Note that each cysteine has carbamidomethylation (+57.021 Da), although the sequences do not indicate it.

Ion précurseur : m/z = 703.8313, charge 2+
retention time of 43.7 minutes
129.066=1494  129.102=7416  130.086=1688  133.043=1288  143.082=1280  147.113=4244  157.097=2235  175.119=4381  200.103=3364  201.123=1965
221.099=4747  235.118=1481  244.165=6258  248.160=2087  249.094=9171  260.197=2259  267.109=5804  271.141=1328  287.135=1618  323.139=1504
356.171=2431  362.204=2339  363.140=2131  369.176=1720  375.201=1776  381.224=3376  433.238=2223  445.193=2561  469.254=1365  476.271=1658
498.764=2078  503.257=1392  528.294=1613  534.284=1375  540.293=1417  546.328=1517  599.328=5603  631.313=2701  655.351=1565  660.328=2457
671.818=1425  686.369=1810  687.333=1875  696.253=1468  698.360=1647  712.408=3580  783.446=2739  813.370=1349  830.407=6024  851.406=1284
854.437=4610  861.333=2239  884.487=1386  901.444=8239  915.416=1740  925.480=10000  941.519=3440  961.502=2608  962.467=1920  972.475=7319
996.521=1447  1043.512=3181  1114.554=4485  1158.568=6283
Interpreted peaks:
ion	m/z
y1+ +K	147.113
y2+ +P	244.165
y3+ +H	381.224
y4+ +F	528.294
y5+ +A	599.328
y6+ +I	712.408
y7+ +A	783.446
y8+ +T	884.487
y9+ +G	941.519
y11+ +GC	1158.568
b2+ +M(ox)T	249.094
y1-H2O+	129.102
y1-NH3+	130.086
a2+	221.099
internal-AFH	356.171
internal-IAFH	469.254
imm C(cam)	133.043
Peptide: M(ox)TGCGTAIAFHPK 0.99
Calculated mass: 1405.6482 Da
Mass error: -0.1 ppm
Matched intensity: 35%
Backbone bonds with an ion: 10 of 12
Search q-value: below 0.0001
Observed mass: 1405.648 Da

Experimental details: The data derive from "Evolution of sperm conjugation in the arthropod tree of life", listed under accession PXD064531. Experimental condition: organism: Cuerna striata; material: spermatostyles (pooled from several males); extract: SDS-PAGE gel slice, in-gel tryptic digest; fraction: gel slice 2. Enzyme: trypsin. Measured on Orbitrap Fusion Lumos.